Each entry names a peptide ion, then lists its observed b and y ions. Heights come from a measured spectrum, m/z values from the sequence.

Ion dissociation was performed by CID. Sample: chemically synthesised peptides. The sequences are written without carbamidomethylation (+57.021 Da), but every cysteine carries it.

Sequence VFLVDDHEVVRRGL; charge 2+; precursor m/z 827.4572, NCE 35
247.144 <1> <b2>
345.224 <2> <y3>
360.228 <4> <b3>
414.756 <1> <y7^2>
459.297 <2> <b4>
483.286 <100> <y8^2>
501.326 <1> <y4>
540.799 <41> <y9^2>
574.324 <2> <b5>
598.313 <3> <y10^2>
600.394 <2> <y5>
647.847 <2> <y11^2>
655.349 <2> <b11^2>
689.350 <4> <b6>
699.462 <11> <y6>
704.389 <3> <y12^2>
733.399 <8> <b12^2>
761.910 <13> <b13^2>
777.923 <3> <y13^2>
955.452 <6> <b8>
965.564 <22> <y8>
1054.520 <2> <b9>
1080.591 <2> <y9>
1153.589 <1> <b10>
1195.618 <1> <y10>
1309.690 <2> <b11>

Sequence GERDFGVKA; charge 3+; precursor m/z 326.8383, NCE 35
159.113 <7> <y3^2>
187.071 <18> <b2>
218.150 <9> <y2>
229.603 <14> <b4^2>
261.158 <18> <y5^2>
303.138 <91> <b5^2>
317.218 <36> <y3>
318.671 <14> <y6^2>
343.172 <2> <b3>
374.240 <100> <y4>
396.722 <53> <y7^2>
445.230 <2> <b8^2>
458.199 <14> <b4>
461.243 <4> <y8^2>
521.308 <8> <y5>
605.268 <6> <b5>

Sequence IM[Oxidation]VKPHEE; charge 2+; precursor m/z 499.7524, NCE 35
244.649 <2> <b4^2>
261.127 <45> <b2>
277.103 <11> <y2>
360.195 <23> <b3>
361.705 <5> <b6^2>
369.693 <16> <y6^2>
414.162 <8> <y3>
426.226 <85> <b7^2>
443.210 <86> <y7^2>
488.290 <10> <b4>
511.215 <37> <y4>
585.343 <3> <b5>
639.310 <31> <y5>
722.402 <48> <b6>
738.378 <100> <y6>
851.444 <2> <b7>
885.413 <3> <y7>

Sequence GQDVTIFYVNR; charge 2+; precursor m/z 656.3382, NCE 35
289.162 <17> <y2>
301.114 <17> <b3>
388.230 <20> <y3>
400.183 <21> <b4>
406.227 <3> <y6^2>
456.751 <2> <y7^2>
501.230 <13> <b5>
506.285 <2> <y8^2>
551.294 <52> <y4>
563.798 <6> <y9^2>
614.314 <39> <b6>
627.828 <17> <y10^2>
698.362 <100> <y5>
761.383 <20> <b7>
811.446 <40> <y6>
912.494 <79> <y7>
924.446 <15> <b8>
1011.562 <13> <y8>
1023.515 <16> <b9>
1126.589 <26> <y9>
1137.557 <5> <b10>